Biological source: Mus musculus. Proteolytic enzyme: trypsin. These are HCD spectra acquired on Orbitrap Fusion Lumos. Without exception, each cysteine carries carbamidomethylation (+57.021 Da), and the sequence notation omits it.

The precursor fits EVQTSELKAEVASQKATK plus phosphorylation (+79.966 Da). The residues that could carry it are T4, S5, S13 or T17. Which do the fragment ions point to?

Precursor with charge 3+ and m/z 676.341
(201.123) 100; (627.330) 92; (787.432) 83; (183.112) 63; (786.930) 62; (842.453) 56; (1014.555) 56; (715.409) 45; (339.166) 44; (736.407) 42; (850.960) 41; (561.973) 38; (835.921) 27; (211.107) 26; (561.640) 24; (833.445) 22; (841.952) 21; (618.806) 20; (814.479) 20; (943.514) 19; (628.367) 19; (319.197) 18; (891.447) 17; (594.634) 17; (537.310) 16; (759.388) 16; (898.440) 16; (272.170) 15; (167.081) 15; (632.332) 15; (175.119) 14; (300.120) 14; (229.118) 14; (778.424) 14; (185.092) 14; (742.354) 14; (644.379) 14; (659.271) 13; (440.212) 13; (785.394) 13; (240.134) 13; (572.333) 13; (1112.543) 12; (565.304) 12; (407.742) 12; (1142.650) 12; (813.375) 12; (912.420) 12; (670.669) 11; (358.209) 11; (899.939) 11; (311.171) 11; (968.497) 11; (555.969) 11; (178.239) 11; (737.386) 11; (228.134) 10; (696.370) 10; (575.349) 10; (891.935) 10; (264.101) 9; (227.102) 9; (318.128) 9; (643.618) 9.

The peptide is EVQTSELKAEVAS(+79.97)QKATK, with the modification on S13. Supporting ion data: y3 at 319.197 and y5 at 575.349. Fit: S13, not T17. y6 at 742.354, y7 at 813.375 and y10 at 1112.543 will fit S13 but will not fit S5. Placement on S13 fits y6 at 742.354, y14^2+ at 785.394 and y10 at 1112.543; placement on T4 does not.

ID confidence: probable, 95%
Peak assignments:
- y3 +ATK, 319.197
- y5 +QK, 575.349
- y6 +S(+79.97), 742.354
- y7 +A, 813.375
- y10 +AEV, 1112.543
- y14^2+, 785.394
- y15^2+ +T, 835.921
- y16^2+ +Q, 899.939
- b2 +EV, 229.118
- y6-H3PO4, 644.379
- y7-H3PO4, 715.409
- y7-H3PO4^2+, 358.209
- y8-H3PO4, 814.479
- y8-H3PO4^2+, 407.742
- y9-H3PO4, 943.514
- y10-H3PO4, 1014.555
- y11-H3PO4, 1142.650
- y12-H3PO4^2+, 628.367
- y14-H3PO4^2+, 736.407
- y15-H3PO4^2+, 786.930
- y16-H3PO4^2+, 850.960
- y16-NH3^2+, 891.447
- b2-H2O, 211.107
- b3-H2O, 339.166
- b4-H2O, 440.212
- b8-NH3, 898.440
- b9-H2O, 968.497
- a2, 201.123
- parent-NH3^3+, 670.669
- internal VQ, 228.134
- internal TSE-H2O, 300.120
- internal TSE, 318.128
- y15-H3PO4^2+ iso1, 787.432